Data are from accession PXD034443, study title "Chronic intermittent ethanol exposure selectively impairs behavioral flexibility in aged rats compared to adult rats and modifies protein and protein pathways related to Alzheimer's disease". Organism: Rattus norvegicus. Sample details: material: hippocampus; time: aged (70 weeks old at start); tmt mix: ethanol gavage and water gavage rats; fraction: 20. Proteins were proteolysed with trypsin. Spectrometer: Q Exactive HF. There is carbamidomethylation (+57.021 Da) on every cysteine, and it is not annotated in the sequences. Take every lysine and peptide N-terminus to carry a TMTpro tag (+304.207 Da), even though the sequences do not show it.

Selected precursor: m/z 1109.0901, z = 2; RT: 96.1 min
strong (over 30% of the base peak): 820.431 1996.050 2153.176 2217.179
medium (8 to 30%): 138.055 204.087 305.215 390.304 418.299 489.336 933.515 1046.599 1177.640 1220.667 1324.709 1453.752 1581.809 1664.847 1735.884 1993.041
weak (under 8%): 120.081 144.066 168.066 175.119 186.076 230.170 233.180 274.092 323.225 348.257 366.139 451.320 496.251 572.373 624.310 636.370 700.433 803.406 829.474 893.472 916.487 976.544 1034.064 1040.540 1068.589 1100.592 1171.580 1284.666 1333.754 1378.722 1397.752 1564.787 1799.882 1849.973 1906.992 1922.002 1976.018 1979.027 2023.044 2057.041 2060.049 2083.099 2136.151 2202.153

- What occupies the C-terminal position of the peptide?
  Arginine, R.

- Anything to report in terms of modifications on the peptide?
  Yes, record oxidation on M3.

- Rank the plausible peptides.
  LAM(ox)QEFMILPVGASSFR (prob. 0.99)

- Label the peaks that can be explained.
  120.081 = F immonium, 175.119 = y1, 305.215 = tag ion, 390.304 = a1, 418.299 = b1, 489.336 = b2, 496.251 = y4, 572.373 = b3-64, 624.310 = y6, 636.370 = b3, 700.433 = b4-64, 803.406 = y8-17, 820.431 = y8, 829.474 = b5-64, 893.472 = b5, 916.487 = y9-17, 933.515 = y9, 976.544 = b6-64, 1040.540 = b6, 1046.599 = y10, 1171.580 = b7, 1177.640 = y11, 1220.667 = b8-64, 1284.666 = b8, 1324.709 = y12, 1333.754 = b9-64, 1397.752 = b9, 1453.752 = y13, 1564.787 = y14-17, 1581.809 = y14, 1664.847 = y15-64, 1735.884 = y16-64, 1799.882 = y16, 2217.179 = parent

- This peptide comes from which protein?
  Alpha-enolase (Eno1, P04764), residues 163 to 179; it is shared, with other genes numbering 4.

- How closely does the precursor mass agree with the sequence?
  The expected m/z is 1109.0902, making the error -0.1 ppm.

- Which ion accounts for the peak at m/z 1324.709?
  That's y12 at m/z 1324.709, in other words the last 12 residues (FMILPVGASSFR), charge 1+.

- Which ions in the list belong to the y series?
  y1, y4, y6, y8, y9, y10, y11, y12, y13, y14 and y16.